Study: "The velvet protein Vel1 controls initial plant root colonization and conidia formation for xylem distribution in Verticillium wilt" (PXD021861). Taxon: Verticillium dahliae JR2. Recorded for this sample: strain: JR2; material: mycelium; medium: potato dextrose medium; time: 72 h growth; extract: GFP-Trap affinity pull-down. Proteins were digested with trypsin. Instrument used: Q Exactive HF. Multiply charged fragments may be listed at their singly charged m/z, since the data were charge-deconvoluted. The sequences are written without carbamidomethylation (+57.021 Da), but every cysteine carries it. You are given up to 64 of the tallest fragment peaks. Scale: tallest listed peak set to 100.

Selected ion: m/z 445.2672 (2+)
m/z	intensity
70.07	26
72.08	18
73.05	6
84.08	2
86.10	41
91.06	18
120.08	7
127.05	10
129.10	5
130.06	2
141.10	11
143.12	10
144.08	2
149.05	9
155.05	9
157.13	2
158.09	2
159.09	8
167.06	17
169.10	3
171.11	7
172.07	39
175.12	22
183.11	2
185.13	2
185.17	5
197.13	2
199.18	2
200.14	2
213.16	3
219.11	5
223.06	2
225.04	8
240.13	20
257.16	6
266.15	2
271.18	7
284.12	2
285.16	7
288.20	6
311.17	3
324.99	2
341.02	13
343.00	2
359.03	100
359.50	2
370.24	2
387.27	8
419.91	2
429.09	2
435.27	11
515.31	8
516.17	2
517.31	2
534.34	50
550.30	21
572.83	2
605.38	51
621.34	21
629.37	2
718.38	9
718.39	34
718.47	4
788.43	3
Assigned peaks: [(175.12, "y1"), (288.20, "y2"), (387.27, "y3"), (534.34, "y4"), (605.38, "y5"), (718.47, "y6"), (172.07, "b2"), (285.16, "b3"), (158.09, "y1-NH3"), (271.18, "y2-NH3"), (370.24, "y3-NH3"), (517.31, "y4-NH3"), (155.05, "b2-NH3"), (144.08, "a2"), (257.16, "a3"), (72.08, "imm V"), (86.10, "imm L/I"), (120.08, "imm F")]
Putative IDs:
1. GNIAFVLR (99%)
Modified residues: none
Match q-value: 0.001
Neutral mass: 888.520 Da